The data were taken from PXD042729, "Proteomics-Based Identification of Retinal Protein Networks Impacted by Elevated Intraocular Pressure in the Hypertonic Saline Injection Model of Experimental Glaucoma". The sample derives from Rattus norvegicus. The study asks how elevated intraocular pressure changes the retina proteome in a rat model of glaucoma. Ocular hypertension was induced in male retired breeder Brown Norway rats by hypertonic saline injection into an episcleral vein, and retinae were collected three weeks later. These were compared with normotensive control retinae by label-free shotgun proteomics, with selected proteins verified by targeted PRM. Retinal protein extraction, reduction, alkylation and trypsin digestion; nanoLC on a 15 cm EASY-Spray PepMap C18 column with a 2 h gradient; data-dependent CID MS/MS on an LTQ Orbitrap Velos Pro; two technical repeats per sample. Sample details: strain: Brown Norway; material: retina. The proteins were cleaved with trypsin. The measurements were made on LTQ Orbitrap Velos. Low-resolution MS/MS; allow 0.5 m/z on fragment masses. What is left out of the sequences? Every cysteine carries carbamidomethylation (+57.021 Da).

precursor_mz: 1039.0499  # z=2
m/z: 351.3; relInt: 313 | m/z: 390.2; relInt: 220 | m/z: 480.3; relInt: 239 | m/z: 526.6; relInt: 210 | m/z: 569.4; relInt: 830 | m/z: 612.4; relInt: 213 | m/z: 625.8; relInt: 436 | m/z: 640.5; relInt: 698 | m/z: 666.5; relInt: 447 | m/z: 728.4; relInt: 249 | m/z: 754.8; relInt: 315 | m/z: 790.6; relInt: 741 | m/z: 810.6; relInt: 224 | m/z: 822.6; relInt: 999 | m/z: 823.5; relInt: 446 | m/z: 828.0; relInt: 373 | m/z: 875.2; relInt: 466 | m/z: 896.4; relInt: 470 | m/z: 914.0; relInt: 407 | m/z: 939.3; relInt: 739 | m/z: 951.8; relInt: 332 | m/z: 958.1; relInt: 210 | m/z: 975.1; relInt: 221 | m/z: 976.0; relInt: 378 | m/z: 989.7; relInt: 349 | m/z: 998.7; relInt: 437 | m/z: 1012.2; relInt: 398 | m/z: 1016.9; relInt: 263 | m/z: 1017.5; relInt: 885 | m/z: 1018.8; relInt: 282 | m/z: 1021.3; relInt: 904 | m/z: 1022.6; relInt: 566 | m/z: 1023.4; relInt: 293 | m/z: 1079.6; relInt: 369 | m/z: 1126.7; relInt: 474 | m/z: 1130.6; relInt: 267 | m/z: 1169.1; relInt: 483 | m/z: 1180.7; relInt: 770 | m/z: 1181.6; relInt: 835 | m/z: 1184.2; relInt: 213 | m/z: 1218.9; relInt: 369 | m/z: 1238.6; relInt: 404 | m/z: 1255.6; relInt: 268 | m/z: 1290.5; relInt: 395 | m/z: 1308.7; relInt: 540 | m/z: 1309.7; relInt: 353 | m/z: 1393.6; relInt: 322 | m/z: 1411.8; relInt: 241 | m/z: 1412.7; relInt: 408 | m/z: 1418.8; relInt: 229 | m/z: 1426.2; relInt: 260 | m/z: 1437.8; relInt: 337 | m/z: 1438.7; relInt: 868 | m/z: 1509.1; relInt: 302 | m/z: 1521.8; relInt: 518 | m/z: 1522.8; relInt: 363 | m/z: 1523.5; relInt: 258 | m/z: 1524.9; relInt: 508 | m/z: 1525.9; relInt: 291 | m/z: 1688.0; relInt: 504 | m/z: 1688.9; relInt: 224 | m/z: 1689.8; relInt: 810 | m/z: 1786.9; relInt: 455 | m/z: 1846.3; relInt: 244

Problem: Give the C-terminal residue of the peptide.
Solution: Residue: lysine (K).

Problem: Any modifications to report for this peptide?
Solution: Yes, this peptide carries cyclisation to pyroglutamate on the N-terminus.

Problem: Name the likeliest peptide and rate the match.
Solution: [-17.0265]-QGVTEAAEKTKEGVLYVGSK, probability 99%

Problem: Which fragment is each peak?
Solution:
351.3 b4-H2O
390.2 y4
480.3 b5-H2O
569.4 b6
612.4 a7
640.5 b7
666.5 y6
790.6 y15²⁺
822.6 y8
823.5 y8 isotope
951.8 y9
998.7 b10
1079.6 y10
1126.7 b11
1180.7 y11
1255.6 b12
1308.7 y12
1309.7 y12 isotope
1411.8 b14
1437.8 y13
1509.1 y14
1524.9 b15
1525.9 b15 isotope
1688.0 b16
1688.9 b16 isotope
1786.9 b17

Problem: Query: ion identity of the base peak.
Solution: m/z 822.6 represents y8, namely the last 8 residues (GVLYVGSK), charge 1+.

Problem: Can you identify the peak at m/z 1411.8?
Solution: The peak at m/z 1411.8 belongs to b14, i.e. the first 14 residues (QGVTEAAEKTKEGV), charge 1+.